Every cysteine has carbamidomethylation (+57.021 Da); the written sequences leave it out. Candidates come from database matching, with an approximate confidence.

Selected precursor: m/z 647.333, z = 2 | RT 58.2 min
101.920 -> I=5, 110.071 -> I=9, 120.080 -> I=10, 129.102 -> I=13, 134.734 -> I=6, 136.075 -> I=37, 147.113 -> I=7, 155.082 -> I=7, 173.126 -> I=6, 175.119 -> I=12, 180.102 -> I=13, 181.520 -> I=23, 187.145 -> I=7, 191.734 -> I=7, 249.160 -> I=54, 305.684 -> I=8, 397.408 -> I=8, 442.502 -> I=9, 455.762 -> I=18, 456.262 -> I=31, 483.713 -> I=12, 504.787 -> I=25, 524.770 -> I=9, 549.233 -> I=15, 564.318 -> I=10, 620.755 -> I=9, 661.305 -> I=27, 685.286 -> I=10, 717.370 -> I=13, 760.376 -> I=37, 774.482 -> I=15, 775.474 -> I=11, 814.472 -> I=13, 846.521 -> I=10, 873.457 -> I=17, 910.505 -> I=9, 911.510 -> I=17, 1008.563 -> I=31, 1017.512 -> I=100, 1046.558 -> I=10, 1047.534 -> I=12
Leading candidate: YIGSLVSDFHR
Match confidence: 99%
Monoisotopic mass: 1292.6513 Da; Explained intensity: 43%; Bonds covered: 5 of 10; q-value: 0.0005; Source protein: fructose-bisphosphatase (TGME49_247510, A0A125YGG4); Residues: 274-284; Order not fixed by the main ion series: Y1-I2, G3-S4, S7-H10
Annotation:
110.071: imm(H)
120.080: imm(F)
136.075: imm(Y)
175.119: y1
249.160: a2
661.305: y5
760.376: y6
873.457: y7
1017.512: y9

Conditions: Origin (species): Toxoplasma gondii ME49. Conditions of this sample: strain: ME49; extract: in-gel tryptic digest. The digesting enzyme was trypsin. MS used: Orbitrap Eclipse.